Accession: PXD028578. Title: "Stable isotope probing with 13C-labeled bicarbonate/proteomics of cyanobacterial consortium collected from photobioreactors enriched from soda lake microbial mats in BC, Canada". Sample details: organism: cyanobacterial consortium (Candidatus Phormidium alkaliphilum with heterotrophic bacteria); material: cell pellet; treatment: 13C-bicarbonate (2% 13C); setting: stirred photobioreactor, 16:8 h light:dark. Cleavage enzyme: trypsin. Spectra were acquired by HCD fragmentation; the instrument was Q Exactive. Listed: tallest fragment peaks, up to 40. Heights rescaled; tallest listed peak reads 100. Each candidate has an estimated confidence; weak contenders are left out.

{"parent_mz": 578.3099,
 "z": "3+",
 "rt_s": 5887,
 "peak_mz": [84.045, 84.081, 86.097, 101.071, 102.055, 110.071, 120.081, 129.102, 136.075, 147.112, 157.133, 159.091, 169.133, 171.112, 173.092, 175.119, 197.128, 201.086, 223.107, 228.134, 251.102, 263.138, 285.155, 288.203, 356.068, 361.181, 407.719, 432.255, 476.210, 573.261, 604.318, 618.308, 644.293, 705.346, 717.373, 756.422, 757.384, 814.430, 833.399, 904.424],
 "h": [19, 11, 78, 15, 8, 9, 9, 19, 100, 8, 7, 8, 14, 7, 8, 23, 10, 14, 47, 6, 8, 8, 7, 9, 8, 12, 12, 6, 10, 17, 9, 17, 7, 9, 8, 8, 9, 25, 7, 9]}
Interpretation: AKDAGLTVYPVAEAAEK, probable, 90%
Mass error: +2.0 ppm; Matched intensity: 60%; Bonds covered: 5 of 16; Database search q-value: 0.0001; Stretches of unproven order: A1-V8, A12-E16
Explained peaks: 136.075 (Y immonium); 86.097 (L/I immonium); 814.430 (y8); 129.102 (y1-H2O); 84.045 (E-H2O immonium); 618.308 (y6); 201.086 (internal AE); 169.133 (internal PV-CO); 407.719 (y8^2+); 84.081 (K-NH3 immonium); 197.128 (internal PV); 756.422 (b8); 102.055 (E immonium); 717.373 (y7); 147.112 (y1); 173.092 (internal AE-CO); 263.138 (internal VY); 171.112 (internal GL)